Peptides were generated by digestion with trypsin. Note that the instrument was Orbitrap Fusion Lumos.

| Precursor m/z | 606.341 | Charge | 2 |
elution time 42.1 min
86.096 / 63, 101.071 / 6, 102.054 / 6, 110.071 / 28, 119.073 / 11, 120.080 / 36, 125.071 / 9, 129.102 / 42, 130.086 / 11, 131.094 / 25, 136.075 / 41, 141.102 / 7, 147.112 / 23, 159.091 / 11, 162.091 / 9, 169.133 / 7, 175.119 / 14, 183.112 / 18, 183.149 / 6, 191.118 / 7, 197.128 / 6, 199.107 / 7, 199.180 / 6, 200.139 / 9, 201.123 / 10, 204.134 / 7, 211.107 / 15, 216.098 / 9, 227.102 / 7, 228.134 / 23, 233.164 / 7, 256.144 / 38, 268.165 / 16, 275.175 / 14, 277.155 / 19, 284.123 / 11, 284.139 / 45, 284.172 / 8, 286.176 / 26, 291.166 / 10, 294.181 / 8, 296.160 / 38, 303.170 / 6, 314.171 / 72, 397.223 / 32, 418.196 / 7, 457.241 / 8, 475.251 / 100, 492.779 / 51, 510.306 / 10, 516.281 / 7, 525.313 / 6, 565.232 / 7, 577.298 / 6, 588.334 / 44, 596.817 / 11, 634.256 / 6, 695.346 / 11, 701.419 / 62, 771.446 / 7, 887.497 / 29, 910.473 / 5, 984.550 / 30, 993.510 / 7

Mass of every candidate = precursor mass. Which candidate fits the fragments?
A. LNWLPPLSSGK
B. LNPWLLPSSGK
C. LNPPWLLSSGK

Answer: B

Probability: 99%
What each peak is:
- y1, 147.112
- y2, 204.134
- y3, 291.166
- y5, 475.251
- y6, 588.334
- y7, 701.419
- y8, 887.497
- y9, 984.550
- y9++, 492.779
- b2, 228.134
- y1-H2O, 129.102
- y1-NH3, 130.086
- y5-H2O, 457.241
- b2-NH3, 211.107
- a2, 200.139
- internal PWL, 397.223
- internal PWLL, 510.306
- imm. L/I, 86.096
- imm. W, 159.091